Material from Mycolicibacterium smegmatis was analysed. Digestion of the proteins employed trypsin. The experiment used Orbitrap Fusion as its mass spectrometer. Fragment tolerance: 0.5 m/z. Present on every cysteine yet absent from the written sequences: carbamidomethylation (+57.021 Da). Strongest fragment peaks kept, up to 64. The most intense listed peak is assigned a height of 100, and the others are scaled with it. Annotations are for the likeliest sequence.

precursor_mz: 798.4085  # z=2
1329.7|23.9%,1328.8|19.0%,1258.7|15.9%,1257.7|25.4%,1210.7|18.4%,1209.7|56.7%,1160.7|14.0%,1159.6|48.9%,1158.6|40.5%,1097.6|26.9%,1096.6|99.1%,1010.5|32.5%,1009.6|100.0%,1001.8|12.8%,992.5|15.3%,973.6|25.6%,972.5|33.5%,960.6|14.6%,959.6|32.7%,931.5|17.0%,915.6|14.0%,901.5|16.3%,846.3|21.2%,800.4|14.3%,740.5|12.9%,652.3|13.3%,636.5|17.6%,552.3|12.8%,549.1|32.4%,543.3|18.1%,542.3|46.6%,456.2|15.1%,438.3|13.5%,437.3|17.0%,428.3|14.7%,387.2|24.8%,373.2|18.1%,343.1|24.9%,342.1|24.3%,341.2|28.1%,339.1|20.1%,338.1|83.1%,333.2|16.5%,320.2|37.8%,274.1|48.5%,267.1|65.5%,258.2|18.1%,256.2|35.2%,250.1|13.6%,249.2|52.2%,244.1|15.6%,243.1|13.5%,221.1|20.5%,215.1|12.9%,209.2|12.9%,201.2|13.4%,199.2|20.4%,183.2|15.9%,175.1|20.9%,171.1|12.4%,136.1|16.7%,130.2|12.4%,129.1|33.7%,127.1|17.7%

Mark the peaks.
y1 +R: 175.1
y3 +GT: 333.2
y6 +TAM: 636.5
y9 +PLY: 1009.6
y10 +S: 1096.6
y10^2+: 549.1
y11 +L: 1209.7
b3 +GSE: 274.1
b4 +I: 387.2
b9: 960.6
y2-18: 258.2
y9-17: 992.5
b2-18: 127.1
b3-18: 256.2
Y immonium: 136.1
y9 iso1: 1010.5
y10 iso1: 1097.6
y11 iso1: 1210.7

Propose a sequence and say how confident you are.
GSEILSPLYTAMGTR
Estimated probability: 99%

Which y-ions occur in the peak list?
y1, y3, y6, y9, y10 and y11.